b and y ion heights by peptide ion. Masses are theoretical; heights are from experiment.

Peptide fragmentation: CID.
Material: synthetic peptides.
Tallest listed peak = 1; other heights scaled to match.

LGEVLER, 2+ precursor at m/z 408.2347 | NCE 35
171.113 ... 0.430 [b2] | 175.119 ... 0.190 [y1] | 300.155 ... 0.450 [b3] | 304.162 ... 0.370 [y2] | 323.182 ... 0.090 [y5++] | 351.693 ... 0.010 [y6++]
399.224 ... 0.780 [b4] | 417.246 ... 1.000 [y3] | 512.308 ... 0.150 [b5] | 516.314 ... 0.710 [y4] | 641.350 ... 0.080 [b6] | 645.357 ... 0.780 [y5]
702.378 ... 0.730 [y6]

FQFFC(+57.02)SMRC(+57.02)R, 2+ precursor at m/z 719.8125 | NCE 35
276.134 ... 1.000 [b2] | 335.150 ... 0.267 [y2] | 355.165 ... 0.022 [y5++] | 423.203 ... 0.556 [b3] | 435.181 ... 0.111 [y6++] | 491.251 ... 0.089 [y3]
508.715 ... 0.222 [y7++] | 552.741 ... 0.067 [b8++] | 570.271 ... 0.111 [b4] | 582.249 ... 0.889 [y8++] | 622.291 ... 0.156 [y4] | 632.757 ... 0.067 [b9++]
646.278 ... 0.311 [y9++] | 709.323 ... 0.178 [y5] | 730.302 ... 0.044 [b5] | 817.334 ... 0.044 [b6] | 869.354 ... 0.133 [y6] | 948.374 ... 0.044 [b7]
1016.422 ... 0.111 [y7] | 1104.475 ... 0.511 [b8] | 1163.491 ... 0.133 [y8] | 1264.506 ... 0.311 [b9]

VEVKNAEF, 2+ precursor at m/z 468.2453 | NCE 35
166.086 ... 0.440 [y1] | 228.644 ... 0.020 [b4++] | 229.118 ... 0.550 [b2] | 295.129 ... 0.040 [y2] | 321.184 ... 0.010 [b6++] | 328.187 ... 0.080 [b3]
354.190 ... 0.020 [y6++] | 385.706 ... 0.320 [b7++] | 418.711 ... 0.040 [y7++] | 456.282 ... 0.050 [b4] | 570.325 ... 0.020 [b5] | 608.304 ... 0.190 [y5]
641.362 ... 0.090 [b6] | 707.372 ... 1.000 [y6] | 770.404 ... 0.890 [b7] | 836.415 ... 0.060 [y7]

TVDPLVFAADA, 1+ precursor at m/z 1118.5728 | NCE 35
494.225 ... 0.060 [y5] | 526.287 ... 0.030 [b5] | 593.293 ... 0.100 [y6] | 625.356 ... 0.550 [b6] | 772.424 ... 0.500 [b7] | 803.430 ... 0.330 [y8]
843.461 ... 0.670 [b8] | 914.498 ... 1.000 [b9] | 918.457 ... 0.260 [y9] | 1017.525 ... 0.020 [y10] | 1029.525 ... 1.000 [b10]

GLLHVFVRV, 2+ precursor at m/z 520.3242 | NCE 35
171.113 ... 0.020 [b2] | 211.132 ... 0.010 [b4++] | 274.187 ... 0.090 [y2] | 284.197 ... 0.020 [b3] | 373.256 ... 0.090 [y3] | 378.729 ... 1.000 [y6++]
421.256 ... 0.620 [b4] | 435.271 ... 0.520 [y7++] | 461.785 ... 0.470 [b8++] | 491.813 ... 0.320 [y8++] | 619.393 ... 0.710 [y5] | 667.393 ... 0.060 [b6]
756.452 ... 0.320 [y6] | 766.461 ... 0.080 [b7] | 869.536 ... 0.060 [y7]

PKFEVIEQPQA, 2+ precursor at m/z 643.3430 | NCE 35
218.114 ... 0.050 [y2] | 226.155 ... 0.220 [b2] | 315.166 ... 1.000 [y3] | 373.223 ... 0.030 [b3] | 443.225 ... 0.140 [y4] | 486.263 ... 0.010 [b8++]
502.266 ... 0.090 [b4] | 534.790 ... 0.050 [b9++] | 572.267 ... 0.140 [y5] | 598.819 ... 0.380 [b10++] | 601.334 ... 0.480 [b5] | 685.352 ... 0.250 [y6]
714.419 ... 0.790 [b6] | 784.420 ... 0.070 [y7] | 843.461 ... 0.440 [b7] | 971.520 ... 0.950 [b8] | 1060.531 ... 0.050 [y9] | 1068.572 ... 0.040 [b9]

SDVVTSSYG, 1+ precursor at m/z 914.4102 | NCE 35
326.135 ... 0.010 [y3] | 401.203 ... 0.030 [b4] | 502.251 ... 0.070 [b5] | 514.214 ... 0.120 [y5] | 589.283 ... 0.080 [b6] | 613.283 ... 0.050 [y6]
676.315 ... 0.270 [b7] | 712.351 ... 0.030 [y7] | 839.378 ... 1.000 [b8]

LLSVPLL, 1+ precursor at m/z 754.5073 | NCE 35
227.175 ... 0.010 [b2] | 245.186 ... 0.020 [y2] | 314.207 ... 0.010 [b3] | 342.239 ... 1.000 [y3] | 413.276 ... 0.050 [b4] | 441.307 ... 0.050 [y4]
510.329 ... 0.030 [b5] | 528.339 ... 0.080 [y5] | 623.413 ... 0.130 [b6] | 641.423 ... 0.050 [y6]

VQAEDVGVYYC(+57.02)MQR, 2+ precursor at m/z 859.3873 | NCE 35
299.171 ... 0.030 [b3] | 303.178 ... 0.040 [y2] | 428.214 ... 0.030 [b4] | 434.218 ... 0.090 [y3] | 510.225 ... 0.010 [y7++] | 543.241 ... 0.110 [b5]
588.270 ... 0.010 [y9++] | 594.249 ... 0.230 [y4] | 642.309 ... 0.240 [b6] | 645.784 ... 0.020 [y10++] | 699.331 ... 0.120 [b7] | 710.305 ... 0.030 [y11++]
745.824 ... 0.120 [y12++] | 757.312 ... 0.430 [y5] | 798.399 ... 0.520 [b8] | 809.853 ... 0.050 [y13++] | 920.375 ... 1.000 [y6] | 961.463 ... 0.290 [b9]
1019.444 ... 0.130 [y7] | 1076.465 ... 0.830 [y8] | 1124.526 ... 0.110 [b10] | 1175.534 ... 0.130 [y9] | 1284.557 ... 0.070 [b11] | 1290.561 ... 0.120 [y10]
1415.597 ... 0.040 [b12] | 1419.603 ... 0.070 [y11] | 1490.640 ... 0.180 [y12] | 1543.656 ... 0.050 [b13]